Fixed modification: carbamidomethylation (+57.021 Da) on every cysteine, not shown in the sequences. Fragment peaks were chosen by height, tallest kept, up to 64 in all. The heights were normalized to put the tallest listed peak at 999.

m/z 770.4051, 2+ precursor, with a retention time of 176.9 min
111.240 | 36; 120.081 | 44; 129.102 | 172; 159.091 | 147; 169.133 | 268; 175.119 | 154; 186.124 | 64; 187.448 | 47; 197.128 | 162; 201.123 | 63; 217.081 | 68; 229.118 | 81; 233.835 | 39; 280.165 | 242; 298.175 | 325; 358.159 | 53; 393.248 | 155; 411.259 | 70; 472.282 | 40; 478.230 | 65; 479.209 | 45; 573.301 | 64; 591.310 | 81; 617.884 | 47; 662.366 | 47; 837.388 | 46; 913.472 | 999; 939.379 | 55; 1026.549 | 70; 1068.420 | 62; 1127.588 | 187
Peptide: SEPVTIPEQSPLSR
Assignment confidence: very likely
Modifications: none; Calculated mass: 1538.7940 Da; Share of listed intensity explained: 55%; Bond coverage: 6 of 13; Protein match: mRNA-decapping enzyme C-terminal domain-containing protein (TRIADDRAFT_52443, B3RIL0); Observed mass: 1538.796 Da
Peak labels: y1 at 175.119, b2 at 217.081, int. PVT-H2O at 280.165, int. PVT at 298.175, int. PVTI at 411.259, y4 at 472.282, y12^2+ at 662.366, y8 at 913.472, y9 at 1026.549, y10 at 1127.588

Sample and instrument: The origin of the sample is Trichoplax sp. H2. Conditions of this sample: material: whole animals. Enzymatic digestion was performed using trypsin. Measured on Q Exactive (HCD).